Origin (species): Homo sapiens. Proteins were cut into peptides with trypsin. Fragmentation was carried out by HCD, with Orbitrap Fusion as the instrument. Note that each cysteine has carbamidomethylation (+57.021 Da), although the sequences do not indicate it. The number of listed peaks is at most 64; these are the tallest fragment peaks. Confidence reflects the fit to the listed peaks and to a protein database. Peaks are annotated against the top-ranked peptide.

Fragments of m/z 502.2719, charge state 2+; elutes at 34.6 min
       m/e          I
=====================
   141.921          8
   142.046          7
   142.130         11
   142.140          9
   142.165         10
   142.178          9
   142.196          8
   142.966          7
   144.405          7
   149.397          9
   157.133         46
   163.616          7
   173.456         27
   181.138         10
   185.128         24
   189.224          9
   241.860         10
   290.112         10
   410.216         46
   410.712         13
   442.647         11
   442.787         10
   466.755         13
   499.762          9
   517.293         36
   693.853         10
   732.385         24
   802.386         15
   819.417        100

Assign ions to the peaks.
181.138 y1; 517.293 y4; 732.385 y6; 819.417 y7; 410.216 y7++; 466.755 y8++; 185.128 b2; 802.386 y7-NH3; 157.133 a2

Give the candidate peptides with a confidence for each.
1. ALSSQHQAR[Label:13C(6)], confident, 99%

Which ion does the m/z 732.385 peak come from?
The ion y6 accounts for m/z 732.385: the last 6 residues (SQHQAR), charge 1+.

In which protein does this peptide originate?
Endoplasmic reticulum chaperone BiP (HSPA5, P11021), residues 298 to 306.

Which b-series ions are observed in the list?
b2.

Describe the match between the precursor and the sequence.
Since the calculated m/z is 502.2724, the error works out to -1.0 ppm.